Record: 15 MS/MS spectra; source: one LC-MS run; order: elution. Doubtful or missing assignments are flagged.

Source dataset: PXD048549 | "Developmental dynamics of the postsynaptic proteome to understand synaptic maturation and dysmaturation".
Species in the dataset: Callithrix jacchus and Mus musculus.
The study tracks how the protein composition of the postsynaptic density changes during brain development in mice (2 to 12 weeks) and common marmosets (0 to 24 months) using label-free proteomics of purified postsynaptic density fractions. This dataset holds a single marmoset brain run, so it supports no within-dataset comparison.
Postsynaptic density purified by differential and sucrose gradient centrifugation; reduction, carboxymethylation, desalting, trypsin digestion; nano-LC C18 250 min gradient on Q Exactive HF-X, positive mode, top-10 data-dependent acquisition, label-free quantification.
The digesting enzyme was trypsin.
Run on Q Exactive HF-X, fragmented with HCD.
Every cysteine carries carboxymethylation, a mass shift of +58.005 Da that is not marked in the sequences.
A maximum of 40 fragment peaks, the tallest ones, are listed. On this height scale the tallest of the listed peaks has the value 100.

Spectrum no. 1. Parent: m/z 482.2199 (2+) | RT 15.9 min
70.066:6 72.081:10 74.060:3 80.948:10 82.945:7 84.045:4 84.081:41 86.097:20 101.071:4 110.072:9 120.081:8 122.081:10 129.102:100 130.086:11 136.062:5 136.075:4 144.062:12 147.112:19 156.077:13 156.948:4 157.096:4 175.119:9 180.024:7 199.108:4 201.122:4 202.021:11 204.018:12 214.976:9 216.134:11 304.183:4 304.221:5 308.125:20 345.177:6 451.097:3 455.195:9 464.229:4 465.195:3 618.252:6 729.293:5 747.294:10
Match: SKEYFCK as its M+1 isotope
Match probability: 0.99
Matched intensity: 58%; Observed mass: 962.425 Da (M+1 peak)
Assignments:
- y1-H2O, 129.102
- K-NH3 immonium, 84.081
- y2, 308.125
- y1, 147.112
- b2, 216.134
- y1-NH3, 130.086
- y5, 747.294
- y3, 455.195
- F immonium, 120.081
- b3, 345.177
- y4, 618.252
- y5-H2O, 729.293
- b2-NH3, 199.108
- Y immonium, 136.075
- E-H2O immonium, 84.045

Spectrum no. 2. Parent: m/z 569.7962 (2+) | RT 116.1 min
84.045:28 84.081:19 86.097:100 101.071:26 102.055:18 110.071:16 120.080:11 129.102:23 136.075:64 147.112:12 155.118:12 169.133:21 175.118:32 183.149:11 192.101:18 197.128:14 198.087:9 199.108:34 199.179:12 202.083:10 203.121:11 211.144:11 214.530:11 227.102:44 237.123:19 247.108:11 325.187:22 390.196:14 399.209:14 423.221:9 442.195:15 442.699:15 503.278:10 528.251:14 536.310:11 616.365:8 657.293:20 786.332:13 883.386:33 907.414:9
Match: YTEQIINEK as its M+1 isotope
Match probability: 0.80
Observed mass: 1137.578 Da (M+1 peak)
Assignments:
- L/I immonium, 86.097
- Y immonium, 136.075
- E-H2O immonium, 84.045
- Q immonium, 101.071
- y1-H2O, 129.102
- K-NH3 immonium, 84.081
- a2, 237.123
- E immonium, 102.055
- y3, 390.196
- y1, 147.112
- b2-H2O, 247.108
- y4, 503.278
- y5, 616.365

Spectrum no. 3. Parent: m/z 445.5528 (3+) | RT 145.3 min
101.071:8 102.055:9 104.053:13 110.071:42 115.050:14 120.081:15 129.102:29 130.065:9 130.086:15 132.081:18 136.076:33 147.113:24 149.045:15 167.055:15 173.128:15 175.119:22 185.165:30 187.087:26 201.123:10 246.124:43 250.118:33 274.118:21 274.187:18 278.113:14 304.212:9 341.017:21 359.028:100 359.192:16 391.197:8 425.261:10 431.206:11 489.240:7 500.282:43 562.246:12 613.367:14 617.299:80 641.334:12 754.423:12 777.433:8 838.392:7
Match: RLCMLYHPDK as its M+1 isotope
Match probability: 0.85
Matched intensity: 24%; Observed mass: 1333.637 Da (M+1 peak)
Assignments:
- H immonium, 110.071
- Y immonium, 136.076
- y1-H2O, 129.102
- y1, 147.113
- y3, 359.192
- y1-NH3, 130.086
- M immonium, 104.053
- b4, 562.246
- b3, 431.206
- b6, 838.392

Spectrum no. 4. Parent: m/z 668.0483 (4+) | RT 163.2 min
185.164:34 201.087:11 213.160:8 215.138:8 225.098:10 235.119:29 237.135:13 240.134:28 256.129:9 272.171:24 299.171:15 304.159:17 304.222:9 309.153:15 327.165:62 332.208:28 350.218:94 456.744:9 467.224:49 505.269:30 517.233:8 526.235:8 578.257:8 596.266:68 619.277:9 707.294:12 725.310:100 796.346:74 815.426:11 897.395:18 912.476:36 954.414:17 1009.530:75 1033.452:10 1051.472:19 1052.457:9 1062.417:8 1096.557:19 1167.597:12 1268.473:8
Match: LVHPTDKFCNKDCPGTAEEYER as its M+1 isotope
Match probability: 0.90
Matched intensity: 67%; Observed mass: 2668.164 Da (M+1 peak)
Assignments:
- y5, 725.310
- b3, 350.218
- y6, 796.346
- y4, 596.266
- int. PGTA, 327.165
- y3, 467.224
- a2, 185.164
- int. HP, 235.119
- b3-H2O, 332.208
- y9, 1051.472
- y7, 897.395
- y2, 304.159
- y8, 954.414
- int. VH, 237.135
- y5-H2O, 707.294
- int. AE, 201.087
- y9-H2O, 1033.452
- int. PGT, 256.129
- b2, 213.160
- y4-H2O, 578.257
- y9^2+, 526.235
- y9-H2O^2+, 517.233

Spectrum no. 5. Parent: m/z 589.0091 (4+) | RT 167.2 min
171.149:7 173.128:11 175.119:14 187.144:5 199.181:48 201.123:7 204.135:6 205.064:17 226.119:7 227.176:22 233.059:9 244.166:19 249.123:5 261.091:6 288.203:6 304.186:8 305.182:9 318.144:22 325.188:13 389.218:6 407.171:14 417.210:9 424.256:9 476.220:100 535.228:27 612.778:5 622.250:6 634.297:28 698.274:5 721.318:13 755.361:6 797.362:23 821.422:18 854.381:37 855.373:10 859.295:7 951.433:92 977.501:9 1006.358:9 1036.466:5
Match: TKSCSGVMEFSTSGHAYTDTGK as its M+1 isotope
Match probability: 0.90
Matched intensity: 7%; Observed mass: 2352.007 Da (M+1 peak)
Assignments:
- b7, 721.318
- y3, 305.182
- y2, 204.135
- y7, 755.361
- b6, 622.250
- y10, 1036.466
- y12^2+, 612.778

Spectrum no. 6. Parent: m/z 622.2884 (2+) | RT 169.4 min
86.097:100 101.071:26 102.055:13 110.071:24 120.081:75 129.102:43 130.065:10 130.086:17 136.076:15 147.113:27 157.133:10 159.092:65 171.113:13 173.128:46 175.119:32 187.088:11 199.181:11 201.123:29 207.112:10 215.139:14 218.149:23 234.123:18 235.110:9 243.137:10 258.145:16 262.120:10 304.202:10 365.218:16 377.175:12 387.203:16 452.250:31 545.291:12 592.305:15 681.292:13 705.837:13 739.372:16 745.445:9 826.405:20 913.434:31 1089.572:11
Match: SGWSSFTTGASR
Match probability: 0.90
Precursor error: -0.5 ppm; Matched intensity: 28%; Observed mass: 1242.562 Da
Assignments:
- F immonium, 120.081
- W immonium, 159.092
- y1, 175.119
- y9, 913.434
- y8, 826.405
- y7, 739.372
- y6, 592.305

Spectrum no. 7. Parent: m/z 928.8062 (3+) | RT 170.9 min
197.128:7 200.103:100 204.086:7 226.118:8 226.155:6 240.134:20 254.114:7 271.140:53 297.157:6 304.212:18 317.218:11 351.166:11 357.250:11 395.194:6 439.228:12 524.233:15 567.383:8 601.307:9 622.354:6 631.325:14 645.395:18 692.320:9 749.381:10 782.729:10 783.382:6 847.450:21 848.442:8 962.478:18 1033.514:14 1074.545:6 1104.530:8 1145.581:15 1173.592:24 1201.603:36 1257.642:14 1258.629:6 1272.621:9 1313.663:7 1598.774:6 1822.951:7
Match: AQAPAPPAEEPKPVEAPAAN[Deamidated]SDQTVAVK
Match probability: 0.90
Precursor error: -0.4 ppm; Matched intensity: 71%; Observed mass: 2783.397 Da
Assignments:
- b2, 200.103
- b3, 271.140
- y12, 1201.603
- y23^2+, 1173.592
- y8, 847.450
- int. APA, 240.134
- y9, 962.478
- y6, 645.395
- int. PPAEE, 524.233
- y25^2+, 1257.642
- y10, 1033.514
- b5, 439.228
- b4-NH3, 351.166
- y3, 317.218
- y12^2+, 601.307
- b3-NH3, 254.114
- int. PV, 197.128
- int. PPAE, 395.194
- int. PK, 226.155
- int. PKPVEA, 622.354
- int. QAP, 297.157

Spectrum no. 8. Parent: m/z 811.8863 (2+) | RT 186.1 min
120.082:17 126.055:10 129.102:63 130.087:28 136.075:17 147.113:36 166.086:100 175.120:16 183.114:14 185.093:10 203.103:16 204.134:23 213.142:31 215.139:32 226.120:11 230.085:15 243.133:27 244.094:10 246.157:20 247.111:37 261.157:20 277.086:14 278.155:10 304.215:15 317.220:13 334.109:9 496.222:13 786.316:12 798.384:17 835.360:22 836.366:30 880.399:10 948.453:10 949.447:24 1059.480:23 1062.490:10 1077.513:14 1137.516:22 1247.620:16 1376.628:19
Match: VM[Oxidation]EGLQLGNECLNK as its M+1 isotope
Match probability: 0.85
Matched intensity: 34%; Observed mass: 1621.758 Da (M+1 peak)
Assignments:
- y1-H2O, 129.102
- b2, 247.111
- y1, 147.113
- y7 iso1, 836.366
- y1-NH3, 130.087
- y9-NH3, 1059.480
- y7, 835.360
- y2, 261.157
- b2-CH4SO, 183.114
- y8, 948.453
- int. M[Oxidation]EG, 334.109

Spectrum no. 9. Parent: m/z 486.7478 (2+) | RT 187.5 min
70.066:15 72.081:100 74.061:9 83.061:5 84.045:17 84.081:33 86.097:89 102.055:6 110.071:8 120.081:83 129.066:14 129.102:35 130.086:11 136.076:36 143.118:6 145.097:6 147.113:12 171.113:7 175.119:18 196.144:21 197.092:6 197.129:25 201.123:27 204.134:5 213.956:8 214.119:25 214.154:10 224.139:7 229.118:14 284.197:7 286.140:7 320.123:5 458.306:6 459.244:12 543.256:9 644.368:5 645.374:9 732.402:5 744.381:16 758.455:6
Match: unidentified
Observed mass: 971.481 Da

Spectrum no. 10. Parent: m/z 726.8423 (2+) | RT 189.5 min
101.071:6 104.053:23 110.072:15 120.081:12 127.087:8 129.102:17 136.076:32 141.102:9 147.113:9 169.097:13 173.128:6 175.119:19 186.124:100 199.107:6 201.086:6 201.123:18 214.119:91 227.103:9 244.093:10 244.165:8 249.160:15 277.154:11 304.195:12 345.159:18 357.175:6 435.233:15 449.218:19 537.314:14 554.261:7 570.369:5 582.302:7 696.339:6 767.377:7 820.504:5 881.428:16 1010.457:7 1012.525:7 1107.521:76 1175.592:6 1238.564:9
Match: NVMPENANFPYR as its M+1 isotope
Match probability: 0.99
Matched intensity: 69%; Observed mass: 1451.670 Da (M+1 peak)
Assignments:
- a2, 186.124
- b2, 214.119
- y9, 1107.521
- Y immonium, 136.076
- M immonium, 104.053
- y1, 175.119
- b3, 345.159
- y7, 881.428
- y3, 435.233
- F immonium, 120.081
- int. EN, 244.093
- int. PE, 227.103
- y10, 1238.564
- y9^2+, 554.261
- y4, 582.302
- y6, 767.377
- y8, 1010.457
- int. PE-CO, 199.107
- y5, 696.339

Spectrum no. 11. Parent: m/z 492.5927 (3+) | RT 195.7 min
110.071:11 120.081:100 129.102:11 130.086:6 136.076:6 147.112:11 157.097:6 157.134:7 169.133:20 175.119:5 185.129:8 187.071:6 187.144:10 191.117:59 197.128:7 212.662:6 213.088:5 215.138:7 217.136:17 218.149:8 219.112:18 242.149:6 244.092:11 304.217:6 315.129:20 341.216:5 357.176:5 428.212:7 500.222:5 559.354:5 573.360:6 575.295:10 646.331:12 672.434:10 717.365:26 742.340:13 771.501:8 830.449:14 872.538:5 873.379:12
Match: AFADQLIAAGHYAK
Match probability: 0.99
Precursor error: -0.4 ppm; Matched intensity: 67%; Observed mass: 1474.756 Da
Assignments:
- F immonium, 120.081
- a2, 191.117
- y7, 717.365
- int. ADQ, 315.129
- b2, 219.112
- b8, 830.449
- int. DQ, 244.092
- y1-H2O, 129.102
- y1, 147.112
- H immonium, 110.071
- y5, 575.295
- int. IA, 185.129
- y2, 218.149
- int. ADQL, 428.212
- int. IA-CO, 157.134
- y1-NH3, 130.086
- Y immonium, 136.076
- int. AD, 187.071
- int. QL, 242.149
- int. DQL, 357.176

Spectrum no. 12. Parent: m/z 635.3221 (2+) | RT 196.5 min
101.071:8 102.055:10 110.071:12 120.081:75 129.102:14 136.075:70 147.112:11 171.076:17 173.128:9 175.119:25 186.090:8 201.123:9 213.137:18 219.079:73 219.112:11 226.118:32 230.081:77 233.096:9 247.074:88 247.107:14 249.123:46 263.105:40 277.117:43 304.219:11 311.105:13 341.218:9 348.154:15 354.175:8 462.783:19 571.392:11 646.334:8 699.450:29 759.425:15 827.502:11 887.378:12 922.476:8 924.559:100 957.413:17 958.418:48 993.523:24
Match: FEAYLQEELK
Match probability: 0.85
Precursor error: +0.6 ppm; Matched intensity: 32%; Observed mass: 1268.630 Da
Assignments:
- F immonium, 120.081
- Y immonium, 136.075
- a2, 249.123
- b2, 277.117
- y8, 993.523
- y6, 759.425
- b3, 348.154
- y1-H2O, 129.102
- y1, 147.112
- E immonium, 102.055
- Q immonium, 101.071
- y5, 646.334

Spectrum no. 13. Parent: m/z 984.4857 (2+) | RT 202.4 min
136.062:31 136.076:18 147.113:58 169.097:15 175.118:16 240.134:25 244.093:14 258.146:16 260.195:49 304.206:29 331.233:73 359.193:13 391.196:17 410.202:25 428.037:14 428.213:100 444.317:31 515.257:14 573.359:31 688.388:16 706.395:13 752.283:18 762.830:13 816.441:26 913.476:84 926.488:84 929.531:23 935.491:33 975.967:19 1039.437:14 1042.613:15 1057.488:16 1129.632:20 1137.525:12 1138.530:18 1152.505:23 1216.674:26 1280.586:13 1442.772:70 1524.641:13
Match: KETS[Phospho]PESSLIQDEIAIK
Match probability: 0.98
Precursor error: +3.5 ppm; Matched intensity: 65%; Observed mass: 1966.957 Da
Assignments:
- b4-H3PO4, 428.213
- y3, 331.233
- y13, 1442.772
- y1, 147.113
- y2, 260.195
- p-H3PO4^2+, 935.491
- y5, 573.359
- y4, 444.317
- y11, 1216.674
- y7, 816.441
- b2-H2O, 240.134
- b10, 1152.505
- y8, 929.531
- y10, 1129.632
- p-NH3^2+, 975.967
- b6, 752.283
- b2, 258.146
- y6, 688.388
- y9, 1042.613
- b9, 1039.437
- int. QD, 244.093
- b11, 1280.586
- b13, 1524.641
- b3, 359.193
- b13^2+, 762.830

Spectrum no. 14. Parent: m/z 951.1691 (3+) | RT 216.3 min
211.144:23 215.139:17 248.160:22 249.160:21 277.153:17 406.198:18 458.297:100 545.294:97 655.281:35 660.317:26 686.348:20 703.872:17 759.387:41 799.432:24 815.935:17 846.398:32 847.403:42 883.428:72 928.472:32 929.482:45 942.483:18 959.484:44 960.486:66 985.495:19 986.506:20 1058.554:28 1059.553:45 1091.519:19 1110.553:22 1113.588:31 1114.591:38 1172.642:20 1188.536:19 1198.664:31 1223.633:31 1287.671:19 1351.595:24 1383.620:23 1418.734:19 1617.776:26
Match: SRDVEVLEGKPIYVDCFGNLVPLTK as its M+2 isotope
Match probability: 0.85
Matched intensity: 27%; Observed mass: 2850.485 Da (M+2 peak)
Assignments:
- y4, 458.297
- b8 iso1, 929.482
- b10 iso1, 1114.591
- b8, 928.472
- b10, 1113.588
- b7, 799.432
- y2, 248.160
- b6, 686.348
- b9 iso1, 986.506
- b9, 985.495

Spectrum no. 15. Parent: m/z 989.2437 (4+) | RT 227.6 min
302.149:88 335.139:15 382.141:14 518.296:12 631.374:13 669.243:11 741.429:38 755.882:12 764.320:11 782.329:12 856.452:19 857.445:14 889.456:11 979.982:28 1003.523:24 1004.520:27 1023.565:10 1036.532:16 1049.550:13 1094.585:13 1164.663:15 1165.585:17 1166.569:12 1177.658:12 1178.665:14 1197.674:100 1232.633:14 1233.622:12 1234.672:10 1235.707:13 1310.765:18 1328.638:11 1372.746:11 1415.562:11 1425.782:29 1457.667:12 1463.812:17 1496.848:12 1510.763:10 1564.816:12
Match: ASPAPIIVN[Deamidated]TDTLDTIPYVNGTEIEYEFEEITLER
Match probability: 0.55
Observed mass: 3952.946 Da
Assignments:
- y9, 1165.585
- y8, 1036.532
- y5, 631.374
- y11, 1457.667
- y4, 518.296
- y10, 1328.638
- y7, 889.456
- b15, 1510.763